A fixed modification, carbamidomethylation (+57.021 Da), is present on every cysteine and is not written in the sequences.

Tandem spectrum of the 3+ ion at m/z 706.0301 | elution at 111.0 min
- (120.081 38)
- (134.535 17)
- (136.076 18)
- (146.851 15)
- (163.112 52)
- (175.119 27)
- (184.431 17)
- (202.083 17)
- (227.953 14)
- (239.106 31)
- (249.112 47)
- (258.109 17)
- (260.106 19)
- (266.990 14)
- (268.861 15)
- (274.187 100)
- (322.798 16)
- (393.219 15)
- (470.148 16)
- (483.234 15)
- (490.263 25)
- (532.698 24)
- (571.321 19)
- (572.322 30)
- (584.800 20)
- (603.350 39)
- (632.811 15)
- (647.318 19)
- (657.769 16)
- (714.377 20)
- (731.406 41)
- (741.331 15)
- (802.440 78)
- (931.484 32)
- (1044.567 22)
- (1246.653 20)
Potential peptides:
1) QMIQEQISNLEAQITDVR | 99%
Mods: none
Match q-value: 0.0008
Protein: Keratin, type I cytoskeletal 9 (KRT9, P35527)
Precursor neutral mass: 2115.068 Da
Cleavage: one end was not made by the enzyme
Explained peaks:
- (120.081 38) [?]
- (134.535 17) [?]
- (136.076 18) [?]
- (146.851 15) [?]
- (163.112 52) [?]
- (175.119 27) [y1+]
- (184.431 17) [?]
- (202.083 17) [int. SN]
- (227.953 14) [?]
- (239.106 31) [?]
- (249.112 47) [?]
- (258.109 17) [int. QE]
- (260.106 19) [b2+]
- (266.990 14) [?]
- (268.861 15) [?]
- (274.187 100) [y2+]
- (322.798 16) [?]
- (393.219 15) [?]
- (470.148 16) [?]
- (483.234 15) [b4-H2O+]
- (490.263 25) [y4+]
- (532.698 24) [?]
- (571.321 19) [?]
- (572.322 30) [?]
- (584.800 20) [?]
- (603.350 39) [y5+]
- (632.811 15) [?]
- (647.318 19) [?]
- (657.769 16) [?]
- (714.377 20) [y6-NH3+]
- (731.406 41) [y6+]
- (741.331 15) [b6-NH3+]
- (802.440 78) [y7+]
- (931.484 32) [y8+]
- (1044.567 22) [y9+]
- (1246.653 20) [?]

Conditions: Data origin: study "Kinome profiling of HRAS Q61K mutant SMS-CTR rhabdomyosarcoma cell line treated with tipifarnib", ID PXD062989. Source organism: Homo sapiens. Sample conditions: strain: SMS-CTR; material: rhabdomyosarcoma cell line; genotype: HRAS Q61K mutant; extract: multiplexed kinase inhibitor bead enrichment. The peptides come from proteins digested with trypsin. Acquired on Q Exactive HF with HCD.